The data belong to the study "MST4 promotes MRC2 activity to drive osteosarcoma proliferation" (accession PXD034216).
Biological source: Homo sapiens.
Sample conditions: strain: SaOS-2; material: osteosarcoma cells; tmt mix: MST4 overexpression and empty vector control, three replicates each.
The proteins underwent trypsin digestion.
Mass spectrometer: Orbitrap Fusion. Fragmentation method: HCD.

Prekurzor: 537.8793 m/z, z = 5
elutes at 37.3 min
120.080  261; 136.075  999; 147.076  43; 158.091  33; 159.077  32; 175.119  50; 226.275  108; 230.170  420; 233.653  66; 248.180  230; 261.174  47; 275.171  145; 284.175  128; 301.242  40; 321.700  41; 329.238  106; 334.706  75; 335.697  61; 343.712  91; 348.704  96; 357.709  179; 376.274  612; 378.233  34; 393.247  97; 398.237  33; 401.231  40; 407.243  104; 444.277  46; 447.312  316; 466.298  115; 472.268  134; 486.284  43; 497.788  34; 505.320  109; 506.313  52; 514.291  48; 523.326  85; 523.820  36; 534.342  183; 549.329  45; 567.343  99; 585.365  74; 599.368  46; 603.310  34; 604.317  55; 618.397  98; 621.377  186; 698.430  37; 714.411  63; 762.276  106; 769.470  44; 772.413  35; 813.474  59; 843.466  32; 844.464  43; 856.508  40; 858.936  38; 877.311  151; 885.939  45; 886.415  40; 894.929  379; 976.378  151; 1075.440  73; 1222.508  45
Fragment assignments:
mz,ion
376.274,y1 +K[TMT6plex]
447.312,y2 +A
534.342,y3 +S
621.377,y4 +S
329.238,b1 +[TMT6plex]-V
466.298,b2 +H
233.653,b2^2+
567.343,b3 +T
284.175,b3^2+
714.411,b4 +F
357.709,b4^2+
813.474,b5 +V
407.243,b5^2+
514.291,b7^2+ +VD
894.929,b13^2+
549.329,b3-H2O
275.171,b3-H2O^2+
348.704,b4-H2O^2+
398.237,b5-H2O^2+
886.415,b13-NH3^2+
301.242,a1
159.077,internal-SA
120.080,immonium F
136.075,immonium Y
230.170,tag ion
Putative IDs:
* [TMT6plex]-VHTFVVDC[Carbamidomethyl]SNREDIYSSAK[TMT6plex], probability 0.99
Calculated monoisotopic mass: 2684.3634 Da | Precursor error: -1.2 ppm | Backbone bonds with an ion: 11 of 18 | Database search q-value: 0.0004 | From protein: Estradiol 17-beta-dehydrogenase 11 (HSD17B11, Q8NBQ5) | Neutral mass: 2684.360 Da | Order not fixed by the main ion series: V6-D7, C8-D13, I14-Y15